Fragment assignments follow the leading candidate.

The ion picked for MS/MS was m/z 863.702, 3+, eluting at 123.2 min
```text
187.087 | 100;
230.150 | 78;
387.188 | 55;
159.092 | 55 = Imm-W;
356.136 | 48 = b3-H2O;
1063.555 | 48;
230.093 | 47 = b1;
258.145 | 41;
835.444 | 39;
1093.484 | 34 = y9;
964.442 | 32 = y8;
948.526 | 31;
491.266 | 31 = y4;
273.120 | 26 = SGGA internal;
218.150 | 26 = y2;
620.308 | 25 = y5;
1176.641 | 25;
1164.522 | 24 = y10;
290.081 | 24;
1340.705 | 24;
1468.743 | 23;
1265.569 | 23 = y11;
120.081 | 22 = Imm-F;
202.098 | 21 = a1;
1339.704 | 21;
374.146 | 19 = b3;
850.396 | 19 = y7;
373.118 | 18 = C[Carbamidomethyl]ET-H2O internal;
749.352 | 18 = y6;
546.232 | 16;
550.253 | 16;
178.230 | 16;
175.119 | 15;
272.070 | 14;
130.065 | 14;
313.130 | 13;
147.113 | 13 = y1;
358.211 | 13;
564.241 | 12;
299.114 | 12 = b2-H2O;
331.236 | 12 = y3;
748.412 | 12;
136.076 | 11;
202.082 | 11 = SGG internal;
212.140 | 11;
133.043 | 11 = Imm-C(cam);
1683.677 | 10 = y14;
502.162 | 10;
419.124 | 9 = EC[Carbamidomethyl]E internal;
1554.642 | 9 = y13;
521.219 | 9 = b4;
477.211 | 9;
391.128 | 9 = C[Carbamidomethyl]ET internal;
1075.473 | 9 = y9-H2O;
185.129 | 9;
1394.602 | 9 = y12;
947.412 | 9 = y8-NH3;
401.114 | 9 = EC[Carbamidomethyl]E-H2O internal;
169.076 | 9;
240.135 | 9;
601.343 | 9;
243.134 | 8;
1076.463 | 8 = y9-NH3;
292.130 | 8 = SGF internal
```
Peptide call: [Carbamyl]-WSGFSGGAIEC[Carbamidomethyl]ETAENTEEC[Carbamidomethyl]IAK - 90%
PTMs: carbamylation on the N-terminus, carbamidomethylation on C11 and carbamidomethylation on C20
Theoretical neutral mass: 2588.0795 Da
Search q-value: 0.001
Organism: Bos taurus
Residues the ladder does not order: S2-G3, S5-I9

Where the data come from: The sample material stems from Homo sapiens. Enzyme used for proteolysis: trypsin. Instrument: Orbitrap Fusion Lumos; fragmentation: HCD.